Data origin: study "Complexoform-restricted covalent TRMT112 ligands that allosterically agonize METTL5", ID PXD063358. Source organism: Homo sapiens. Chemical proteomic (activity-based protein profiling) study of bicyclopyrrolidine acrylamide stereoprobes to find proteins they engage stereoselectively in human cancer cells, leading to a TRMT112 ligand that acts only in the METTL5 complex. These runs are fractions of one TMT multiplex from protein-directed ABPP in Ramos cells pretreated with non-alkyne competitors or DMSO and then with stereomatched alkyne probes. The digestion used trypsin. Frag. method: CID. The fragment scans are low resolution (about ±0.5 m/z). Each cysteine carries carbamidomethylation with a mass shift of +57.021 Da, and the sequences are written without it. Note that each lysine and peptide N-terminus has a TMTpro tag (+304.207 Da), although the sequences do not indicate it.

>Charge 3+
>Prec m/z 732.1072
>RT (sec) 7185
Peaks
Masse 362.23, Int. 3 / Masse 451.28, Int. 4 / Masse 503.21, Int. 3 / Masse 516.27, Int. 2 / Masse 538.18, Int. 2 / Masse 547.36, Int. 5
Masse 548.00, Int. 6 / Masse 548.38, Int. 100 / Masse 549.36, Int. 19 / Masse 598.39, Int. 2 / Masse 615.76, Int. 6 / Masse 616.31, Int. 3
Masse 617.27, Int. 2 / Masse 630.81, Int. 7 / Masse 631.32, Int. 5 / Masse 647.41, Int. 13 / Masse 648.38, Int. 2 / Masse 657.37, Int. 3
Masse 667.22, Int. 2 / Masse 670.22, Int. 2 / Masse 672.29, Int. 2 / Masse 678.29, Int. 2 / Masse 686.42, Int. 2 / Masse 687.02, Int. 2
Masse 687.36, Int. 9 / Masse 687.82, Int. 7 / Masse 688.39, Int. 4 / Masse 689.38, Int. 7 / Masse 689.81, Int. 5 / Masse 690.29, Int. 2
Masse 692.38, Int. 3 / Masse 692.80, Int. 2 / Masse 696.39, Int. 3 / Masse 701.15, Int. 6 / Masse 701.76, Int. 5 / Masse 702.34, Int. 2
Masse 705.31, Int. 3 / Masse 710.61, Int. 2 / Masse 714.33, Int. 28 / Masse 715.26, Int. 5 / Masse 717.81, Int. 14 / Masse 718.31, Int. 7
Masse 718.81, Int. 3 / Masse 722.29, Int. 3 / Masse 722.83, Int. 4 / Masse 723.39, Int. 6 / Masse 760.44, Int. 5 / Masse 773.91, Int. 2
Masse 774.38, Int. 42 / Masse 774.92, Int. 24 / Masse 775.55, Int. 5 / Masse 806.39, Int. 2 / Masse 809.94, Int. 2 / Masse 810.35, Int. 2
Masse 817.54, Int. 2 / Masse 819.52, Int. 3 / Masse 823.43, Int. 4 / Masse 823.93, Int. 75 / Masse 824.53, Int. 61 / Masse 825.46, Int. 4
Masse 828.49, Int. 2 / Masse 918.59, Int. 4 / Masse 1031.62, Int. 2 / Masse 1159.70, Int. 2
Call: ATAATVVLQAM(+15.99)GLVPK (0.99)
Modified residues: oxidation on M11
Chemical formula: C86[13C]14H174N20[15N]4O27S
Calculated mass: 2193.3052 Da
Error: -2.5 ppm
Intensity explained: 48%
Backbone bonds with an ion: 8 of 15
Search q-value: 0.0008
Species: Homo sapiens
Observed mass: 2193.300 Da
Order taken from the database: A1-V6, A10-M11, V14-P15
Fragment assignments: y1 at 451.28; y3 at 647.41; y4 at 760.44; y5 at 817.54; b6 at 819.52; b7 at 918.59; b8 at 1031.62; b9 at 1159.70; b11^2+ at 689.38; b12^2+ at 717.81; b13^2+ at 774.38; y2 or b3 at 548.38; y13^2+ or b14^2+ at 823.93; y3 iso1 at 648.38